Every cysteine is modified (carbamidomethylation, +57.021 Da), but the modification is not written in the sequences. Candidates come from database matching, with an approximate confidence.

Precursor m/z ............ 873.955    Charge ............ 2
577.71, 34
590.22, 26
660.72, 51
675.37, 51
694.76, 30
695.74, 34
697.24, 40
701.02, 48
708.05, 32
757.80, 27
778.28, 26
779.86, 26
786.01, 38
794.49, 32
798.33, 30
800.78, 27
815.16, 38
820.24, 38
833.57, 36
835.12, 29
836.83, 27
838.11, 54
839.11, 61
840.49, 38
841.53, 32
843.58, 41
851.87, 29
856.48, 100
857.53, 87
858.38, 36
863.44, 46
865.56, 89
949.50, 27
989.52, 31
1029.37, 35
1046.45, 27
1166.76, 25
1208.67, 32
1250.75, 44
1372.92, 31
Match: APGSLNSDGQNLLIYGK
Confidence: 0.60
Ion assignments: 820.24 y7

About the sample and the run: In terms of species, the sample is from Ceratopteris richardii. Native protein complexes of fern (Ceratopteris richardii) frond extract were separated by size exclusion chromatography to profile co-fractionating proteins. Runs are consecutive fractions of a single separation, with no treatment comparison. Experimental condition: run type: fraction series; material: frond extract; extract: native extract, size exclusion chromatography. The peptides come from proteins digested with trypsin. Tandem mass spectra were obtained on Orbitrap Fusion. Fragment m/z values are accurate only to about 0.5.